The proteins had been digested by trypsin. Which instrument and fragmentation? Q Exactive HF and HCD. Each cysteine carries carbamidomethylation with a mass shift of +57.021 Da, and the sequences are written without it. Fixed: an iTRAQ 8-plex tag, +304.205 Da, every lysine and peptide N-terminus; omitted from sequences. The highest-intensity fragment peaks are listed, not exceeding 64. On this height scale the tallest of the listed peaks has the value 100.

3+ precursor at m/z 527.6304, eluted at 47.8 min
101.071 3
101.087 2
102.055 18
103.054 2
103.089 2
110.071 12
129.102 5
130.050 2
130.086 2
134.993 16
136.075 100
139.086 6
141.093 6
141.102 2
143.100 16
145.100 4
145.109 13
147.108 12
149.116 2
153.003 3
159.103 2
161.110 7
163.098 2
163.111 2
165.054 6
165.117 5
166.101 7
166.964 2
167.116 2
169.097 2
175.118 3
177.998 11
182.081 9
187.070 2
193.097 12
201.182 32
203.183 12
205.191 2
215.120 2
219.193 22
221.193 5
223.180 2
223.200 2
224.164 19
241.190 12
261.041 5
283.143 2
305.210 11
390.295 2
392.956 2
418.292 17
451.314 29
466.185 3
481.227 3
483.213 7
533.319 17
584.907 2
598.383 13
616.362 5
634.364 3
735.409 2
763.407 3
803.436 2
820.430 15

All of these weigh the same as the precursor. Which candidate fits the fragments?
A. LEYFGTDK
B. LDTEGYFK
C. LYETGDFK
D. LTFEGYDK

B
Matched fragment ions of the b and y series: 2 for A, 7 for B, 3 for C and 2 for D.

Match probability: 99%
Fragment ions: 136.075 -> imm Y, 451.314 -> y1, 102.055 -> imm E, 533.319 -> b2, 418.292 -> b1, 820.430 -> b5, 598.383 -> y2, 305.210 -> tag ion, 616.362 -> b3-H2O, 634.364 -> b3, 763.407 -> b4, 735.409 -> a4, 390.295 -> a1